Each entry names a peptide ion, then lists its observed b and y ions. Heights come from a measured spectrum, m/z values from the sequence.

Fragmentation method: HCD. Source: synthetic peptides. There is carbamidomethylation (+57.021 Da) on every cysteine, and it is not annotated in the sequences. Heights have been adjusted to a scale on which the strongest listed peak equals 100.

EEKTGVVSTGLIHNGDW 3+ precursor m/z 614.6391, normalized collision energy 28
1. 205.0972:94 <y1>
2. 259.0925:6 <b2>
3. 320.1241:20 <y2>
4. 322.6661:4 <b6++>
5. 371.1694:2 <y6++>
6. 372.2003:8 <b7++>
7. 377.1456:2 <y3>
8. 387.1874:5 <b3>
9. 415.7163:5 <b8++>
10. 427.7114:6 <y7++>
11. 456.2221:8 <y8++>
12. 488.2351:5 <b4>
13. 491.1885:8 <y4>
14. 506.7460:15 <y9++>
15. 545.2566:5 <b5>
16. 550.2620:10 <y10++>
17. 551.2930:2 <b11++>
18. 599.7962:2 <y11++>
19. 628.2474:62 <y5>
20. 644.3250:57 <b6>
21. 676.3644:6 <b13++>
22. 733.3859:5 <b14++>
23. 741.3315:59 <y6>
24. 743.3934:30 <b7>
25. 761.8966:5 <b15++>
26. 819.4101:53 <b16++>
27. 830.4254:11 <b8>
28. 854.4155:31 <y7>
29. 911.4370:100 <y8>
30. 988.4946:10 <b10>
31. 1012.4847:37 <y9>
32. 1099.5167:47 <y10>
33. 1214.6627:2 <b12>

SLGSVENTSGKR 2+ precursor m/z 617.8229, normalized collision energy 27
1. 175.1190:7 <y1>
2. 201.1234:24 <b2>
3. 258.1448:9 <b3>
4. 303.2139:1 <y2>
5. 345.1768:10 <b4>
6. 360.2354:4 <y3>
7. 396.2039:2 <y7++>
8. 444.2453:4 <b5>
9. 445.7382:6 <y8++>
10. 447.2674:6 <y4>
11. 489.2542:17 <y9++>
12. 517.7649:100 <y10++>
13. 548.3151:8 <y5>
14. 573.2878:2 <b6>
15. 574.3069:13 <y11++>
16. 662.3580:22 <y6>
17. 687.3308:1 <b7>
18. 788.3785:1 <b8>
19. 791.4006:43 <y7>
20. 875.4105:1 <b9>
21. 890.4690:18 <y8>
22. 977.5010:8 <y9>
23. 1034.5225:47 <y10>
24. 1060.5270:2 <b11>

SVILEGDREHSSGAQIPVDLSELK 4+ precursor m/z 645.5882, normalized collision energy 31
1. 147.1128:8 <y1>
2. 187.1077:16 <b2>
3. 260.1969:12 <y2>
4. 300.1918:13 <b3>
5. 389.2395:3 <y3>
6. 402.2291:1 <y7++>
7. 413.2758:3 <b4>
8. 450.7555:52 <y8++>
9. 476.2715:10 <y4>
10. 507.2975:1 <y9++>
11. 522.9218:2 <b15+++>
12. 542.3184:2 <b5>
13. 568.7884:4 <b10++>
14. 589.3555:12 <y5>
15. 612.3044:7 <b11++>
16. 655.8204:4 <b12++>
17. 680.0115:1 <y19+++>
18. 684.3311:17 <b13++>
19. 704.3825:36 <y6>
20. 714.3668:2 <b7>
21. 719.8497:48 <b14++>
22. 783.8790:100 <b15++>
23. 790.9175:1 <y15++>
24. 798.4151:1 <y22+++>
25. 803.4509:17 <y7>
26. 840.4210:14 <b16++>
27. 855.4388:1 <y16++>
28. 900.5037:63 <y8>
29. 938.4816:1 <b18++>
30. 999.5106:2 <b9>
31. 1013.5878:1 <y9>
32. 1052.5371:1 <b20++>
33. 1136.5695:4 <b10>
34. 1223.6014:1 <b11>
35. 1367.6550:1 <b13>
36. 1438.6921:2 <b14>

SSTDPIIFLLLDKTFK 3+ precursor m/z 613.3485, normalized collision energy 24
1. 147.1128:2 <y1>
2. 175.0713:20 <b2>
3. 262.1656:1 <y4++>
4. 294.1812:1 <y2>
5. 391.1460:6 <b4>
6. 432.7631:1 <y7++>
7. 489.3051:1 <y8++>
8. 523.3239:2 <y4>
9. 562.8394:1 <y9++>
10. 619.3813:2 <y10++>
11. 638.3508:2 <y5>
12. 675.9234:2 <y11++>
13. 714.3668:1 <b7>
14. 724.4498:63 <y12++>
15. 751.4349:5 <y6>
16. 781.9633:37 <y13++>
17. 832.4871:100 <y14++>
18. 846.4664:1 <b15++>
19. 864.5189:4 <y7>
20. 876.0031:14 <y15++>
21. 977.6030:3 <y8>
22. 1124.6714:2 <y9>
23. 1237.7555:2 <y10>

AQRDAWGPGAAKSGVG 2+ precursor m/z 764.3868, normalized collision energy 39
1. 175.1077:9 <y2>
2. 200.1030:21 <b2>
3. 356.2041:25 <b3>
4. 447.2562:34 <y5>
5. 470.2252:31 <b9++>
6. 471.2310:53 <b4>
7. 505.7438:12 <b10++>
8. 518.2933:11 <y6>
9. 542.2681:38 <b5>
10. 648.8258:38 <b13++>
11. 677.3365:19 <b14++>
12. 728.3475:65 <b6>
13. 743.4046:10 <y9>
14. 785.3689:100 <b7>
15. 882.4217:11 <b8>
16. 939.4431:55 <b9>
17. 1010.4802:74 <b10>
18. 1081.5173:85 <b11>
19. 1209.6123:25 <b12>

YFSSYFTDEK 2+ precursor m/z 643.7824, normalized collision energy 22
1. 147.1128:2 <y1>
2. 276.1554:8 <y2>
3. 311.1390:66 <b2>
4. 391.1823:4 <y3>
5. 398.1711:11 <b3>
6. 401.6845:1 <y6++>
7. 445.2005:1 <y7++>
8. 485.2031:2 <b4>
9. 488.7166:2 <y8++>
10. 492.2300:6 <y4>
11. 562.2507:4 <y9++>
12. 639.2985:14 <y5>
13. 648.2664:2 <b5>
14. 795.3348:1 <b6>
15. 802.3618:10 <y6>
16. 889.3938:14 <y7>
17. 896.3825:1 <b7>
18. 976.4258:100 <y8>
19. 1011.4094:1 <b8>
20. 1123.4943:9 <y9>
21. 1140.4520:1 <b9>

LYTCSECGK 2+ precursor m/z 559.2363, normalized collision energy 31
1. 147.1128:3 <y1>
2. 204.1343:5 <y2>
3. 277.1547:21 <b2>
4. 364.1649:16 <y3>
5. 370.6387:3 <y6++>
6. 378.2024:4 <b3>
7. 421.1626:9 <y7++>
8. 493.2075:5 <y4>
9. 502.6942:5 <y8++>
10. 580.2396:24 <y5>
11. 740.2702:29 <y6>
12. 841.3179:100 <y7>
13. 1004.3812:17 <y8>

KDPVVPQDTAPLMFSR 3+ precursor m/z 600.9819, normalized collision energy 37
1. 175.1190:38 <y1>
2. 244.1292:19 <b2>
3. 262.1510:7 <y2>
4. 341.1819:3 <b3>
5. 375.7020:13 <y6++>
6. 409.2194:14 <y3>
7. 411.2206:9 <y7++>
8. 440.2504:9 <b4>
9. 539.3188:54 <b5>
10. 636.3715:4 <b6>
11. 653.3439:24 <y5>
12. 750.3967:100 <y6>
13. 764.4301:3 <b7>
14. 821.4338:14 <y7>
15. 879.4570:5 <b8>
16. 922.4815:10 <y8>
17. 980.5048:2 <b9>
18. 1037.5084:13 <y9>
19. 1051.5419:3 <b10>
20. 1148.5946:2 <b11>
21. 1165.5670:4 <y10>

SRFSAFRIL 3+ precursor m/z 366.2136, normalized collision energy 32
1. 132.1019:16 <y1>
2. 244.1404:46 <b2>
3. 245.1860:9 <y2>
4. 391.2088:20 <b3>
5. 401.2871:42 <y3>
6. 426.7274:24 <b7++>
7. 478.2408:39 <b4>
8. 548.3555:100 <y4>
9. 549.2780:15 <b5>
10. 619.3926:35 <y5>

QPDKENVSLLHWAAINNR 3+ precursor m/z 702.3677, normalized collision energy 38
1. 175.1190:26 <y1>
2. 226.1186:14 <b2>
3. 289.1619:3 <y2>
4. 403.2048:5 <y3>
5. 491.2543:13 <y8++>
6. 516.2889:9 <y4>
7. 587.3260:26 <y5>
8. 658.3631:85 <y6>
9. 844.4424:100 <y7>
10. 981.5013:32 <y8>
11. 1094.5853:8 <y9>
12. 1294.7015:3 <y11>

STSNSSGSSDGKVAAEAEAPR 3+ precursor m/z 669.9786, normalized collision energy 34
1. 175.1190:14 <y1>
2. 189.0870:21 <b2>
3. 272.1717:18 <y2>
4. 343.2088:23 <y3>
5. 472.2514:17 <y4>
6. 543.2885:45 <y5>
7. 549.7988:14 <y11++>
8. 672.3311:28 <y6>
9. 722.8550:44 <y15++>
10. 743.3682:66 <y7>
11. 766.3710:48 <y16++>
12. 809.8870:13 <y17++>
13. 814.4053:100 <y8>
14. 866.9084:40 <y18++>
15. 910.4245:19 <y19++>
16. 913.4738:66 <y9>
17. 1098.5902:12 <y11>
18. 1387.6812:7 <y14>